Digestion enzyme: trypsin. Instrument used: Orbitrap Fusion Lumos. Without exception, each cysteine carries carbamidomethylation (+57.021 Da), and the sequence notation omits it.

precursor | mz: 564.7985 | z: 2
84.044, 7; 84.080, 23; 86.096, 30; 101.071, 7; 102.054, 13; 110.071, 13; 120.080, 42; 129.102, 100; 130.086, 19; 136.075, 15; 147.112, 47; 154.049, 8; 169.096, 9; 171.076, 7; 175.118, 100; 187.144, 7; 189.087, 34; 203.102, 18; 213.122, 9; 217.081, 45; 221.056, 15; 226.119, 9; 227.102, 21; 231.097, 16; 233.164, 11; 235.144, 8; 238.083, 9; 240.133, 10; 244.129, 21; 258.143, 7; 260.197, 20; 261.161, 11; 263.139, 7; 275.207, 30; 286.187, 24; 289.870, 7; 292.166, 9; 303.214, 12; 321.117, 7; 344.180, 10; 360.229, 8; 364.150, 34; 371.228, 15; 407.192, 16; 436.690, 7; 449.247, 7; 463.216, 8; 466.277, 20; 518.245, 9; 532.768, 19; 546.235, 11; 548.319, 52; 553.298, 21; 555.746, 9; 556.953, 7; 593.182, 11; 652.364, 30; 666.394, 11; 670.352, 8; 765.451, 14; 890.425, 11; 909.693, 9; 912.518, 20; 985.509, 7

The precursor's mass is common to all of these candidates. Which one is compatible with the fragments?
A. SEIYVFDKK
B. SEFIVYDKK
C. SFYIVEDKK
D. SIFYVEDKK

Candidate B.

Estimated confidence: very high
Fragment assignments: 84.04 (immonium E-H2O); 84.08 (immonium K-NH3); 86.10 (immonium L/I); 102.05 (immonium E); 120.08 (immonium F); 129.10 (y1-H2O); 130.09 (y1-NH3); 136.08 (immonium Y); 147.11 (y1); 189.09 (a2); 217.08 (b2); 275.21 (y2); 360.23 (internal FIV); 364.15 (b3); 407.19 (internal YDK); 553.30 (y4); 652.36 (y5); 765.45 (y6); 912.52 (y7)